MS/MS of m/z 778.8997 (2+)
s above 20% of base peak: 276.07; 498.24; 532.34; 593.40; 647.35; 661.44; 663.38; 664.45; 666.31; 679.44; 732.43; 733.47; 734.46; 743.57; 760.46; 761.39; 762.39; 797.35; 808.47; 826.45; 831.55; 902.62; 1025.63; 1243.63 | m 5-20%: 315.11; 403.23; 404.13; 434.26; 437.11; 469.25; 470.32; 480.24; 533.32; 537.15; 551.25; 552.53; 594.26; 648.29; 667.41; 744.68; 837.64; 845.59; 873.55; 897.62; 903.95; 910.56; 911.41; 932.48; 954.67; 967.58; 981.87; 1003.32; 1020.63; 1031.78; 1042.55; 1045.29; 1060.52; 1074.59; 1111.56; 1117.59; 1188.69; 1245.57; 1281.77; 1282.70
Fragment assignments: {"276.07": "b_2", "532.34": "y_4", "533.32": "y_4 13C", "537.15": "b_4", "647.35": "y_5", "648.29": "y_5 13C", "666.31": "b_5-H2O", "760.46": "y_6", "797.35": "b_6", "873.55": "y_7", "910.56": "b_7", "1020.63": "y_8", "1025.63": "b_8", "1281.77": "y_10", "1282.70": "y_10 13C"}
Sequence: (cam)-AFNM(ox)FILDPIFR
Estimated confidence: 0.65

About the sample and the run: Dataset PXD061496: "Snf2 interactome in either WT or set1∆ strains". Species sampled: Saccharomyces cerevisiae. Recorded for this sample: material: Snf2-GFP affinity purification; extract: GFP nanobody pull-down, in-gel trypsin digest. Proteins were cut into peptides with trypsin. Which instrument? Orbitrap Fusion. Fragment tolerance: 0.5 m/z.